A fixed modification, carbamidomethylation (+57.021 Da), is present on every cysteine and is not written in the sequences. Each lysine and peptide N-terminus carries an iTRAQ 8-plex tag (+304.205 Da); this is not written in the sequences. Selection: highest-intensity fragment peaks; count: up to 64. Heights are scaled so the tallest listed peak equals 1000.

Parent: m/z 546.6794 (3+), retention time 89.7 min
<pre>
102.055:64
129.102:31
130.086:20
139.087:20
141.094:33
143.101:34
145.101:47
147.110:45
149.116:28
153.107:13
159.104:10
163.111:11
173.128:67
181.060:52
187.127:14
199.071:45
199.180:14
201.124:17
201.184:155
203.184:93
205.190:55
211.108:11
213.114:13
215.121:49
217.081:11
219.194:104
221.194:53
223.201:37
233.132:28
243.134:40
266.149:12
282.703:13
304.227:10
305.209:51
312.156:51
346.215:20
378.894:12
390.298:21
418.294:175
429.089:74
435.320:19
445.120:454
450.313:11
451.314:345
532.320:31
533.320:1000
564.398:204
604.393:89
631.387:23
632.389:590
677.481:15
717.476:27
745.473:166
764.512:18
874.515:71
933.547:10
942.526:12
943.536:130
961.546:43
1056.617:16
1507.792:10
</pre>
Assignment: LDVLESLLK
Confidence: very strong, 99%
Molecular formula: C61[13C]14H132N16[15N]2O21 | Monoisotopic mass: 1637.0225 Da | Error: -3.7 ppm | Explained intensity: 65% | Cleavages seen: 8 of 8
Peak labels: 102.055 is E immonium | 173.128 is SL-CO internal | 199.071 is ES-H2O internal | 201.124 is SL internal | 217.081 is ES internal | 243.134 is LE internal | 282.703 is y2++ | 305.209 is cleaved tag | 390.298 is a1 | 418.294 is b1 | 451.314 is y1 | 533.320 is b2 | 564.398 is y2 | 604.393 is a3 | 632.389 is b3 | 677.481 is y3 | 717.476 is a4 | 745.473 is b4 | 764.512 is y4 | 874.515 is b5 | 933.547 is a6 | 943.536 is b6-H2O | 961.546 is b6 | 1056.617 is b7-H2O

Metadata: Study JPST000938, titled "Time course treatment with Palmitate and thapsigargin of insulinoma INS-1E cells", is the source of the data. Species: Rattus rattus. Experimental condition: material: INS-1E insulinoma cells; strain: INS-1E. enzyme=trypsin. Data were collected with HCD fragmentation on LTQ Orbitrap Velos.